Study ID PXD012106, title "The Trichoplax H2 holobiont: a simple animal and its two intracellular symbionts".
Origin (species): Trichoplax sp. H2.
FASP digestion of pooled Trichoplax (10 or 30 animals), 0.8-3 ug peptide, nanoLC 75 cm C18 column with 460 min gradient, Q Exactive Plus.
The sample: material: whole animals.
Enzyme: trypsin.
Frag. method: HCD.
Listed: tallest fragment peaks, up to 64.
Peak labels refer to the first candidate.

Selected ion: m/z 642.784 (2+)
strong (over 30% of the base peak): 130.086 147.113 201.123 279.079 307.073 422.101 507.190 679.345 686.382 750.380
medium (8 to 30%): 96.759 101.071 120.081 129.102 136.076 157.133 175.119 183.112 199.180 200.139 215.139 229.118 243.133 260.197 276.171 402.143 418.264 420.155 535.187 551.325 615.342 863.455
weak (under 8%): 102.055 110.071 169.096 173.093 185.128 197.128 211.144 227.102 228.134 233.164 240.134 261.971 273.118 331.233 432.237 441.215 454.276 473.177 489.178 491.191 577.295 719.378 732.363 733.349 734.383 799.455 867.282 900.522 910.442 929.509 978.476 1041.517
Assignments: 147.11: y1; 260.20: y2; 331.23: y3; 418.26: y4; 679.35: y6; 750.38: y7; 863.46: y8; 432.24: y8 2+; 307.07: b2; 422.10: b3; 535.19: b4; 129.10: y1-H2O; 130.09: y1-NH3; 615.34: y6-CH4SO; 686.38: y7-CH4SO; 732.36: y7-H2O; 733.35: y7-NH3; 279.08: a2; 507.19: a4; 157.13: internal IA-CO; 185.13: internal IA; 201.12: internal DI-CO; 229.12: internal DI; 420.16: internal ANM(ox)S; 136.08: imm(Y)
Best match: C(pyrocam)YDIANM(ox)SAIK
Estimated probability: 75%